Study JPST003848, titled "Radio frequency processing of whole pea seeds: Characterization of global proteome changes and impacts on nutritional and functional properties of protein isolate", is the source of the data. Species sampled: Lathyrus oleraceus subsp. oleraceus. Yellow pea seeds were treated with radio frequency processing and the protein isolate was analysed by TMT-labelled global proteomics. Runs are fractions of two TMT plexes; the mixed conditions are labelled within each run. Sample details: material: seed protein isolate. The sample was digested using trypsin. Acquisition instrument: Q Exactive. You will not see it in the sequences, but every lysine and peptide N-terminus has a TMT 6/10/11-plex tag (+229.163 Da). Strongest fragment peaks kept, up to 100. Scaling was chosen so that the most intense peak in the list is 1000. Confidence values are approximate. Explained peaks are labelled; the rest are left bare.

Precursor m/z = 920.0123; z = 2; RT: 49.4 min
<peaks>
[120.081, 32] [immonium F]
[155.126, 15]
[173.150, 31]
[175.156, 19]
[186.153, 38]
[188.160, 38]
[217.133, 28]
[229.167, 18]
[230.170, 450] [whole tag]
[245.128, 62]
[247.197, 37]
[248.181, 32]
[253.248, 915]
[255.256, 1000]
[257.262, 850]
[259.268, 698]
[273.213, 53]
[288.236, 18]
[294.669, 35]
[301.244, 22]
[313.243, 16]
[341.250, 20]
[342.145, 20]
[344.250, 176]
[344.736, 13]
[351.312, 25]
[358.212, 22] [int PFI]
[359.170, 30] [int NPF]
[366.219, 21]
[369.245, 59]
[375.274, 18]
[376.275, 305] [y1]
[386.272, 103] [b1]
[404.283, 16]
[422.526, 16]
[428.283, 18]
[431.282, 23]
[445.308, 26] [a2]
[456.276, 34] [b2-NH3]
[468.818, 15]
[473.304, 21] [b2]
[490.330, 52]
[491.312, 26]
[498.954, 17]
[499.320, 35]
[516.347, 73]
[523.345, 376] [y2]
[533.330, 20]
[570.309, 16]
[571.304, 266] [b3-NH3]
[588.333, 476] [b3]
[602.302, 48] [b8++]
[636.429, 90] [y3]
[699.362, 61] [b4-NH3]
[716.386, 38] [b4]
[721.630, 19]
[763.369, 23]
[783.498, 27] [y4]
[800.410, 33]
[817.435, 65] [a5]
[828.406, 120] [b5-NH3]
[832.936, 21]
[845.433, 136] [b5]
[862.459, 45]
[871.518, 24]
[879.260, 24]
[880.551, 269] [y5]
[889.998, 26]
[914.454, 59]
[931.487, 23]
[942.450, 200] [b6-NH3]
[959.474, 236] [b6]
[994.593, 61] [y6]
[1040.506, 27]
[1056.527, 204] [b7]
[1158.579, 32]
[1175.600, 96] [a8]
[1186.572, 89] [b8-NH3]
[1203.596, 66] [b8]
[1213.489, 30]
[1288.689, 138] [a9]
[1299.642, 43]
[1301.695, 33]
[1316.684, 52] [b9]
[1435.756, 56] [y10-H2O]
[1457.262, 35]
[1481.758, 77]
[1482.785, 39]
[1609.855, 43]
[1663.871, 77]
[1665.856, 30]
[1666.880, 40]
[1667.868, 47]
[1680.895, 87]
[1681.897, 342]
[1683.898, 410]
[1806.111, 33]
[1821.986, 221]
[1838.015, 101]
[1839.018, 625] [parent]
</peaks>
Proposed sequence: RSDQENPFIFK - 0.99
Chemical formula: C78[13C]8H133N19[15N]2O23 | Monoisotopic mass: 1838.0092 Da | Error: +0.4 ppm | Neutral mass: 1838.010 Da | Order not fixed by the main ion series: none